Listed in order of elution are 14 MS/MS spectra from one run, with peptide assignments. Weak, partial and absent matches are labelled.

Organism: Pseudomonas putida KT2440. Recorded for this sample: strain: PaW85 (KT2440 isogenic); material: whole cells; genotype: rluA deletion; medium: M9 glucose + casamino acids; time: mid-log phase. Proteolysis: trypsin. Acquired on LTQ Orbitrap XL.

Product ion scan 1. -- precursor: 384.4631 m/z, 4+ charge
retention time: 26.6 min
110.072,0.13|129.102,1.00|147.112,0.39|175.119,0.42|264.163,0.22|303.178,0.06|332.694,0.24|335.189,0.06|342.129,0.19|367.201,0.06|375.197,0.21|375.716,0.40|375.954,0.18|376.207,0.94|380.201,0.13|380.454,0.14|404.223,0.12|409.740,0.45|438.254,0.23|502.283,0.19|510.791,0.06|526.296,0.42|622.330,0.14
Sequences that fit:
1. GRLTRPHGQQTQR: 95%
Annotation:
mz,ion
110.072,H immonium
175.119,y1
303.178,y2
332.694,b6-NH3(2+)
335.189,b9(3+)
380.201,prec-NH3(4+)
380.454,prec-NH3(4+) 13C
404.223,y3
409.740,b7(2+)
438.254,b8(2+)
502.283,b9(2+)

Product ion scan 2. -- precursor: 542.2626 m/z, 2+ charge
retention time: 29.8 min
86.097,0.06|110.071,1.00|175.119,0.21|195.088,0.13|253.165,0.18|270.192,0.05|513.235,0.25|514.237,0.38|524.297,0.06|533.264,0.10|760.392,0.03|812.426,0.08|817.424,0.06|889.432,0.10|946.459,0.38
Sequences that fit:
1. HGETEQGGLR: 90%
Annotation:
mz,ion
86.097,L/I immonium
110.071,H immonium
175.119,y1
195.088,b2
270.192,y2-H2O
760.392,y7
889.432,y8
946.459,y9

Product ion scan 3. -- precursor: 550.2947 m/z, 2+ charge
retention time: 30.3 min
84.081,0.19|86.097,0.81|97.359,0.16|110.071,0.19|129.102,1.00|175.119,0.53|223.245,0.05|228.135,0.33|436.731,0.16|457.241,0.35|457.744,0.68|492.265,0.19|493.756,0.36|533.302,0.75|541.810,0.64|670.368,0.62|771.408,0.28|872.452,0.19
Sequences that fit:
1. LNTTHSTVAR: 99%
Annotation:
mz,ion
86.097,L/I immonium
110.071,H immonium
175.119,y1
228.135,b2
436.731,y8(2+)
493.756,y9(2+)
533.302,y5
670.368,y6
771.408,y7
872.452,y8

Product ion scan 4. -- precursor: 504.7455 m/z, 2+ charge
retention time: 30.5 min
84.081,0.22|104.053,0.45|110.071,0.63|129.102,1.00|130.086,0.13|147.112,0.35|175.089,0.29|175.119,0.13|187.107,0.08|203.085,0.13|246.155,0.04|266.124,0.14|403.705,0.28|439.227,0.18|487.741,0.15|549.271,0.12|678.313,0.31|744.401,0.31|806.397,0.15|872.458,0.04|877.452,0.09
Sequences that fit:
1. MAKEAMAEK: 95%
Annotation:
mz,ion
84.081,K-NH3 immonium
104.053,M immonium
129.102,y1-H2O
130.086,y1-NH3
147.112,y1
175.089,a2
203.085,b2
403.705,y7(2+)
439.227,y8(2+)
549.271,y5
678.313,y6
806.397,y7
877.452,y8

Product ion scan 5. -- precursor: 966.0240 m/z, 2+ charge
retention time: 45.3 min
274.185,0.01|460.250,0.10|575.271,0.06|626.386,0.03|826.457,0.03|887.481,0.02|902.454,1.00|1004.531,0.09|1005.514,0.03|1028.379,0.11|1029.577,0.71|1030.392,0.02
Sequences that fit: unassigned

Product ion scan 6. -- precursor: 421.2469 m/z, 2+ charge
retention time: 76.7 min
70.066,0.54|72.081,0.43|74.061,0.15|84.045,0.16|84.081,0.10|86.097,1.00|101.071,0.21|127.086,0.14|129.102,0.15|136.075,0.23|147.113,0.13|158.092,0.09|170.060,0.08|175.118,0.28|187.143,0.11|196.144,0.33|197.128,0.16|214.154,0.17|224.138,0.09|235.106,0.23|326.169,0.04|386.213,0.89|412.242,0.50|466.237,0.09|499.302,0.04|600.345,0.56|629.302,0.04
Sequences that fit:
1. QLTLPNR: 80%
2. another sequence or form: 20%
Annotation:
mz,ion
70.066,P immonium
74.061,T immonium
84.045,Q-NH3 immonium
86.097,L/I immonium
101.071,a1
158.092,y1-NH3
175.118,y1
214.154,a2
224.138,b2-H2O
326.169,b3-NH3
386.213,y3
412.242,prec-H2O(2+)
499.302,y4
600.345,y5

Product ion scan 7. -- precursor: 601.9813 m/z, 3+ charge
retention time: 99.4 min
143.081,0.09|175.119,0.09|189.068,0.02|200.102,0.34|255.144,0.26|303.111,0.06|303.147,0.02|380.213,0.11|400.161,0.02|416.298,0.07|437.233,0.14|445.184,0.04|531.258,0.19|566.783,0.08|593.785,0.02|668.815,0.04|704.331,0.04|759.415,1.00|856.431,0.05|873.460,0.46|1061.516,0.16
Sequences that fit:
1. GIILAGGPESVHEANSPR: 35%
2. another sequence or form: 65%
Annotation:
mz,ion
175.119,y1
255.144,y2-NH3
668.815,y13(2+)
704.331,y14(2+)

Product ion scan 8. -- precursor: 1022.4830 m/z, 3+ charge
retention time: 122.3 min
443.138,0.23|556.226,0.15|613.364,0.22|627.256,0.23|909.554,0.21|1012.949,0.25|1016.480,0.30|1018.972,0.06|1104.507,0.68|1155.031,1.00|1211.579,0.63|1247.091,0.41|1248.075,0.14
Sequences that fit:
1. QSEDLALTGNSNSSSNSYGDEPKAPVLER: 90%
Annotation:
mz,ion
443.138,b4-NH3
556.226,b5-NH3
613.364,y5
627.256,b6-NH3
909.554,y8
1016.480,prec-H2O(3+)
1018.972,y19(2+)
1104.507,y21(2+)
1155.031,y22(2+)
1211.579,y23(2+)
1247.091,y24(2+)

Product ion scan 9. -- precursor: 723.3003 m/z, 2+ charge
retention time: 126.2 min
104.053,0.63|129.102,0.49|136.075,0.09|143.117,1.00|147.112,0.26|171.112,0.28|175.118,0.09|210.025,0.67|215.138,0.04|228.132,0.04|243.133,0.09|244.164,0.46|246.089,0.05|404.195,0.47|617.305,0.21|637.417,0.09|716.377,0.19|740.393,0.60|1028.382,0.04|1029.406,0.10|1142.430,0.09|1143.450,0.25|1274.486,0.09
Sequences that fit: no reliable match

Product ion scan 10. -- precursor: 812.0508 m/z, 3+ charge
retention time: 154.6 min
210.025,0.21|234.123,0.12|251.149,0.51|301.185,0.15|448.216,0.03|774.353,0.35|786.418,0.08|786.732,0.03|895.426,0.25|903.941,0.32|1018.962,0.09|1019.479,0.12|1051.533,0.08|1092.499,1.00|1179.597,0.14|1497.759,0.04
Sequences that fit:
1. IHFDDIRPEEWTPSYAGASSR: 60%
2. another sequence or form: 40%
Annotation:
mz,ion
251.149,b2
448.216,y9(2+)
774.353,y20(3+)
895.426,y9
903.941,y16(2+)
1018.962,y18(2+)
1092.499,y19(2+)

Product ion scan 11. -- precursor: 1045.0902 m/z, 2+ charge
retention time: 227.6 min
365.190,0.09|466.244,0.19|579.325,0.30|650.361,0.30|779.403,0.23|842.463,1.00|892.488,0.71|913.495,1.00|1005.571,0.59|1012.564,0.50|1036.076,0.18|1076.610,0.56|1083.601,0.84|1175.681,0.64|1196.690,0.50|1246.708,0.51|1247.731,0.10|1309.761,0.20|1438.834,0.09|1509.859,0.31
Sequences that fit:
1. GLGHTLAELLAVAPAAEVVEK selected as M+1: 90%
Annotation:
mz,ion
365.190,b4
466.244,b5
579.325,b6
650.361,b7
779.403,b8
842.463,y8
892.488,b9
913.495,y9
1005.571,b10
1012.564,y10
1036.076,prec-NH3(2+)
1076.610,b11
1083.601,y11
1175.681,b12
1196.690,y12
1246.708,b13
1309.761,y13
1438.834,y14
1509.859,y15

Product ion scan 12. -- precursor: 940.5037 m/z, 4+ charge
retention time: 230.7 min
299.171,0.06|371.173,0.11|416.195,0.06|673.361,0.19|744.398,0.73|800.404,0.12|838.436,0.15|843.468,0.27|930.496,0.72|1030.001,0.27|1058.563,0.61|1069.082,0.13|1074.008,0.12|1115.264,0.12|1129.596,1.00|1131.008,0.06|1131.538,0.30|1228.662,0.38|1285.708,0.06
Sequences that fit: unassigned

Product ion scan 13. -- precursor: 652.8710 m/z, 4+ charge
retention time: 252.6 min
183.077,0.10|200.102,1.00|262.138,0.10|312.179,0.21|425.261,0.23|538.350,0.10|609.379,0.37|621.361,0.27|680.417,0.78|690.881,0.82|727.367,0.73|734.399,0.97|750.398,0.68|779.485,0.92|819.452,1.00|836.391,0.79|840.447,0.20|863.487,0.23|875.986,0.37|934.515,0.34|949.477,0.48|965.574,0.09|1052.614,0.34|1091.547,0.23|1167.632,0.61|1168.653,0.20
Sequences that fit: not identified

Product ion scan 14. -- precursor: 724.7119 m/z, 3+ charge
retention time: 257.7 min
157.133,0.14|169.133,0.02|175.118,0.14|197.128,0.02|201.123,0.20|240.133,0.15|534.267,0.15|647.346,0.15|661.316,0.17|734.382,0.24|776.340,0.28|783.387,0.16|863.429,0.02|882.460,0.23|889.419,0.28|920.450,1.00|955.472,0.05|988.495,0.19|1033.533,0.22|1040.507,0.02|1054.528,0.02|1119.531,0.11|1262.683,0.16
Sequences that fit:
1. GTVPVLDTGAEVLGESLDIMR: 90%
Annotation:
mz,ion
169.133,internal VP-CO
175.118,y1
197.128,internal VP
201.123,internal TV
240.133,b3-H2O
534.267,y4
647.346,y5
734.382,y6
863.429,y7
920.450,y8
1033.533,y9
1040.507,b11